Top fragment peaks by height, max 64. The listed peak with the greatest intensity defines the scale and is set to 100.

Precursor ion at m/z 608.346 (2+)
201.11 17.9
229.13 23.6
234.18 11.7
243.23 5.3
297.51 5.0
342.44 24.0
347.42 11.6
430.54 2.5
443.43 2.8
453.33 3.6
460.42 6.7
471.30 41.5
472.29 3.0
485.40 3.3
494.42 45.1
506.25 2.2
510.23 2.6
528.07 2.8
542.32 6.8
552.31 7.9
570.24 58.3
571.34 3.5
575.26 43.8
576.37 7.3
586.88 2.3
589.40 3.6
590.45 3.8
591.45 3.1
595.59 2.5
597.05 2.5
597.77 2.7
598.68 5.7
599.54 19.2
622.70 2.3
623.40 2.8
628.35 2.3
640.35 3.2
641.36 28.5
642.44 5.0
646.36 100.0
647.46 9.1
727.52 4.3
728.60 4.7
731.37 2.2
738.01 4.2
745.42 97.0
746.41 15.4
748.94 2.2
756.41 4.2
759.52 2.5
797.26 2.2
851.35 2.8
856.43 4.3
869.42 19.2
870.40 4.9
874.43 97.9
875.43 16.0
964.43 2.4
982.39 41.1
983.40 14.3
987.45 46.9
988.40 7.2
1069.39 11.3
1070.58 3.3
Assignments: 234.18 -> y2 | 347.42 -> y3 | 460.42 -> y4 | 575.26 -> y5 | 646.36 -> y6 | 745.42 -> y7 | 874.43 -> y8 | 987.45 -> y9 | 494.42 -> y9++ | 229.13 -> b2 | 342.44 -> b3 | 471.30 -> b4 | 570.24 -> b5 | 641.36 -> b6 | 756.41 -> b7 | 869.42 -> b8 | 982.39 -> b9 | 1069.39 -> b10 | 628.35 -> y6-H2O | 727.52 -> y7-H2O | 856.43 -> y8-H2O | 453.33 -> b4-H2O | 552.31 -> b5-H2O | 623.40 -> b6-H2O | 851.35 -> b8-H2O | 964.43 -> b9-H2O | 201.11 -> a2 | 599.54 -> precursor-H2O++ | 472.29 -> b4 isotope | 571.34 -> b5 isotope | 576.37 -> y5 isotope | 642.44 -> b6 isotope | 647.46 -> y6 isotope | 746.41 -> y7 isotope | 870.40 -> b8 isotope | 875.43 -> y8 isotope | 983.40 -> b9 isotope | 988.40 -> y9 isotope | 1070.58 -> b10 isotope
Suggested sequence: DLLEVADILSK
Assignment confidence: 99%
Could also be: none
Chemical formula: C54H94N12O19; Theoretical neutral mass: 1214.6758 Da; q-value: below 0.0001; From protein: GrpE protein homolog (BEMITA_LOCUS3021, A0A9P0A0D4); Precursor neutral mass: 1214.677 Da; Residues the ladder does not order: D1-L2

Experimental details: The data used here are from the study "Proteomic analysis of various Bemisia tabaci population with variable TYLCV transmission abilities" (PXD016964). The analysed material came from Bemisia tabaci. The enzyme used for digestion was trypsin. Spectra from LTQ Orbitrap Velos. Expect fragment mass errors of up to 0.5 m/z.